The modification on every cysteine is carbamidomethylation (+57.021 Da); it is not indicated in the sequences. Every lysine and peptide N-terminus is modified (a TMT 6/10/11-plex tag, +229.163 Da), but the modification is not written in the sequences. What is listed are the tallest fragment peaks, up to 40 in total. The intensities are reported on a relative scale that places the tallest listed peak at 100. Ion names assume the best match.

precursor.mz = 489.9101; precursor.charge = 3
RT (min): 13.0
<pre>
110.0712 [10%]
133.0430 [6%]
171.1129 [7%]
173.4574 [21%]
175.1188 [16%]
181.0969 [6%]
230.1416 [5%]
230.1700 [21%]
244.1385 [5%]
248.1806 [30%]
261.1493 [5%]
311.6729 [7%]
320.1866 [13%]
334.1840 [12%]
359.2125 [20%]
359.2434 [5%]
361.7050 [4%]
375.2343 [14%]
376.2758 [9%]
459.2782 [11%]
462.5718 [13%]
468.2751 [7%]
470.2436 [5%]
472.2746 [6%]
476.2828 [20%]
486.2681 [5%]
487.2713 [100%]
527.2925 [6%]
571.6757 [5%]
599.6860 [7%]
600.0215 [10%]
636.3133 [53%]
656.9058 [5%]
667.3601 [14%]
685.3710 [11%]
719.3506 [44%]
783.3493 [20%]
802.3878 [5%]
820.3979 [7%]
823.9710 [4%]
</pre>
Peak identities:
imm(C(cam)) 133.04
y1 175.12
tag ion 230.17
b1 359.21
y3 375.23
a2 459.28
b2-NH3 470.24
y4 476.28
b2 487.27
y5 636.31
b4-H2O 667.36
b4 685.37
y6-CH4SO 719.35
y6 783.35
y7-CH4SO 820.40
Candidate sequences:
- EQPTM[+15.9949]CTSLR	confident, 99%
PTMs: oxidation on M5; Formula: C56[13C]4H103N16[15N]O21S2; Monoisotopic mass: 1466.7060 Da; Error: +1.7 ppm; Cleavages seen: 7 of 9; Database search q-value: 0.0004; From protein: Sperm microtubule inner protein 6 (SPMIP6, Q8NCR6); Organism: Homo sapiens; Observed mass: 1466.708 Da; Order not shown by the fragments: P3-T4, S8-L9

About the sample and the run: Sample origin: Homo sapiens. Sample details: material: sperm from semen; clinical group: normal. Proteins were subjected to digestion with trypsin. These are HCD spectra acquired on Orbitrap Fusion.